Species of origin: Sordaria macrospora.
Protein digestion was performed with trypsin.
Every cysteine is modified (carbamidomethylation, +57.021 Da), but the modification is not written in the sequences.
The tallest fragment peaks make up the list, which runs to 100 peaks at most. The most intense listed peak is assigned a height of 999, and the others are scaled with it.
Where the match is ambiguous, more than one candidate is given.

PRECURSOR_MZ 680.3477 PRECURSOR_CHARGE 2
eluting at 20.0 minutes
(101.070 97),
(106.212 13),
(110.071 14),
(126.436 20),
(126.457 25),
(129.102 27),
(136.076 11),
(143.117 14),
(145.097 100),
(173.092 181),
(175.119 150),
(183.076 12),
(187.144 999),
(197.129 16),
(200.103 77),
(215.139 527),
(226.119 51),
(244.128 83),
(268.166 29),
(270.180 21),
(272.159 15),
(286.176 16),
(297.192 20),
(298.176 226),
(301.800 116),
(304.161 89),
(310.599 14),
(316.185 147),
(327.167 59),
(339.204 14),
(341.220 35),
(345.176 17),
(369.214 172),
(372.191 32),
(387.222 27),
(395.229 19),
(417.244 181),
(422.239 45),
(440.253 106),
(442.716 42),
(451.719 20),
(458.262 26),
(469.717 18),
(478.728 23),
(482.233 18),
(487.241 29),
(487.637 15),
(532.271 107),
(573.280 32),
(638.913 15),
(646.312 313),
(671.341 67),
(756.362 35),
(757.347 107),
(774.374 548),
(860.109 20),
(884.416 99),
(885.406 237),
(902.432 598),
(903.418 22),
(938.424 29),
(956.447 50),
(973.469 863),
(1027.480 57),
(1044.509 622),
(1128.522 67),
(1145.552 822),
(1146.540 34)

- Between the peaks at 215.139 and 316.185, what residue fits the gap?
  With a residue mass of 101.048, threonine (T) matches the gap of 101.046.

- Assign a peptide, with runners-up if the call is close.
  TLTAAQQNDLER
Probability: 99%

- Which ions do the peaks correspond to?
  {"101.070": "immonium Q", "145.097": "int. TA-CO", "173.092": "int. TA", "175.119": "y1", "187.144": "a2", "197.129": "b2-H2O", "200.103": "int. AQ", "215.139": "b2", "226.119": "int. TAA-H2O", "244.128": "int. TAA", "268.166": "int. LTA-H2O", "286.176": "int. LTA", "298.176": "b3-H2O", "304.161": "y2", "316.185": "b3", "369.214": "b4-H2O", "387.222": "b4", "417.244": "y3", "440.253": "b5-H2O", "442.716": "y7-H2O++", "451.719": "y7++", "458.262": "b5", "478.728": "y8-NH3++", "487.241": "y8++", "532.271": "y4", "573.280": "y10++", "646.312": "y5", "671.341": "prec-H2O++", "756.362": "y6-H2O", "757.347": "y6-NH3", "774.374": "y6", "884.416": "y7-H2O", "885.406": "y7-NH3", "902.432": "y7", "956.447": "y8-NH3", "973.469": "y8", "1027.480": "y9-NH3", "1044.509": "y9", "1128.522": "y10-NH3", "1145.552": "y10"}

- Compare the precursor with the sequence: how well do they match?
  The theoretical value, m/z 680.3468, yields a relative error of +1.4 ppm.

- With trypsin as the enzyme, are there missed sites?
  It has none.